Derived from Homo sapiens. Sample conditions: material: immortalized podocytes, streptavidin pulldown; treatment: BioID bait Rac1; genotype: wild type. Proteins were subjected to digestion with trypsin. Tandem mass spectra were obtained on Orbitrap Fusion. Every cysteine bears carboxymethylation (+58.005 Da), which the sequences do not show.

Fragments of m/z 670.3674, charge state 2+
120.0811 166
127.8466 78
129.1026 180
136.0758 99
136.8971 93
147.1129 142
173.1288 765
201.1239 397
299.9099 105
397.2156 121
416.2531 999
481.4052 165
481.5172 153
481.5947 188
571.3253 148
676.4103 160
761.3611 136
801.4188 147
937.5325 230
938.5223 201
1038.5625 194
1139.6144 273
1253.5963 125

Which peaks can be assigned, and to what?
147.1129 is y1 | 416.2531 is y4 | 676.4103 is y6 | 937.5325 is y9 | 1038.5625 is y10 | 1139.6144 is y11 | 201.1239 is b2 | 129.1026 is y1-H2O | 173.1288 is a2 | 120.0811 is Imm-F

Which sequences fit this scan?
1. TVTTGGFFIPATK (confidence 0.99)